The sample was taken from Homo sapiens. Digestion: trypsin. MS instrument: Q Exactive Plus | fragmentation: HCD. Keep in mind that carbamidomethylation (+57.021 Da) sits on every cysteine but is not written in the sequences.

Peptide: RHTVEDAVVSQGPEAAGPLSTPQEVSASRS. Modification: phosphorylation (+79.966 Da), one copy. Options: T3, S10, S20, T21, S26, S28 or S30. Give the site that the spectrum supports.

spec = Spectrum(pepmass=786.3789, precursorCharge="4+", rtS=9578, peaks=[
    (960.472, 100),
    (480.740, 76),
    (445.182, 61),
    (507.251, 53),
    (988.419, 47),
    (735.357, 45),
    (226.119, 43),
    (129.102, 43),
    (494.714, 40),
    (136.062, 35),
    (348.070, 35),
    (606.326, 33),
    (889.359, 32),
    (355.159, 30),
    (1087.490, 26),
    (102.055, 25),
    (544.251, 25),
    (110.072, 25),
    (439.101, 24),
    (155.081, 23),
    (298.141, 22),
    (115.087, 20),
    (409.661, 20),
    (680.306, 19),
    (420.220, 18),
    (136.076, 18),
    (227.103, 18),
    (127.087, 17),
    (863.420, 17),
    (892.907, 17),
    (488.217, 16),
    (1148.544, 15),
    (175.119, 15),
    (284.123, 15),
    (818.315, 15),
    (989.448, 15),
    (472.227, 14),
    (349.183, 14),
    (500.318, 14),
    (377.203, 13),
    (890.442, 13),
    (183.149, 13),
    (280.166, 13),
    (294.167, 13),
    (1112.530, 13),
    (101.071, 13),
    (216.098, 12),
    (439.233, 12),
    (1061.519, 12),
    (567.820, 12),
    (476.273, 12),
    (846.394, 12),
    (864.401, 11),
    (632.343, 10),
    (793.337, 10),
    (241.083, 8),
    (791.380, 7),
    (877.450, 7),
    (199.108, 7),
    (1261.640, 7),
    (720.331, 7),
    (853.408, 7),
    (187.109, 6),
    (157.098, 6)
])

ion(s): b7^2 at 445.182, b8^2 at 494.714 and b8 at 988.419 | fits: T3 | does not fit: S10. With the modification on T3 there is a fit to b7^2 at 445.182, b8^2 at 494.714 and b8 at 988.419; with it on S20 there is not. Supporting ion data: b7^2 at 445.182, b8^2 at 494.714 and b8 at 988.419. Fit: T3, not T21. Site assignment: T3 (RHT[Phospho]VEDAVVSQGPEAAGPLSTPQEVSASRS).

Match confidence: secure
Fragment ions: 960.47 y9, 480.74 y9^2, 445.18 b7^2, 507.25 y5, 988.42 b8, 735.36 y7, 226.12 internal PQ, 494.71 b8^2, 606.33 y6, 889.36 b7, 355.16 internal PQE, 1087.49 b9, 102.06 E immonium, 544.25 b9^2, 110.07 H immonium, 155.08 internal GP, 298.14 internal PEA, 409.66 b6^2, 680.31 b12^2, 420.22 y4, 227.10 internal PE, 127.09 internal GP-CO, 863.42 y8, 892.91 b17^2, 1148.54 y11, 284.12 internal GPE, 818.32 b6, 989.45 b19-NH3^2, 472.23 y9-NH3^2, 349.18 y3, 377.20 b3-H3PO4, 890.44 b8-H3PO4, 294.17 b2, 101.07 Q immonium, 216.10 internal SQ, 1061.52 y10, 476.27 b4-H3PO4, 846.39 b24^3, 864.40 b16^2, 791.38 b7-H3PO4, 199.11 internal TP, 1261.64 y12, 720.33 b6-H3PO4, 187.11 internal VS